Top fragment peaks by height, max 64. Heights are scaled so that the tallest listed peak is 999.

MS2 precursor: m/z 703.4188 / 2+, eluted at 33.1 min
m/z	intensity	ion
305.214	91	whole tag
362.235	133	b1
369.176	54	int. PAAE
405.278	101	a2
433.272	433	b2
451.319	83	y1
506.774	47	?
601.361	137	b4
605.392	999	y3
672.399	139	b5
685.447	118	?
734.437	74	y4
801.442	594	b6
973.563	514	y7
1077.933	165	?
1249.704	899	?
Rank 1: [TMTpro]-GAPAAEPGK[TMTpro] 99%
Mods: a TMTpro tag on the N-terminus and a TMTpro tag on K9 | Monoisotopic mass: 1404.8222 Da | Error: +0.6 ppm | Matched intensity: 73% | Backbone bonds with an ion: 6 of 8 | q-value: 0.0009 | Protein match: Inhibitor of nuclear factor kappa-B kinase-interacting protein (IKBIP, Q70UQ0) | Location: 14-22

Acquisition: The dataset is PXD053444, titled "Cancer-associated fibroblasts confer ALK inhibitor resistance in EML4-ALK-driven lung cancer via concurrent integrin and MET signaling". The sample was sourced from Homo sapiens. Conditions of this sample: run type: fraction series; extract: whole proteome (no phospho-enrichment); tmt channels: vehicle (DMSO) or ALK inhibitor (AL1), monoculture or coculture with fibroblasts, 4 replicates each; fraction: 12. The digest was prepared with trypsin. Instrument of acquisition: Q Exactive.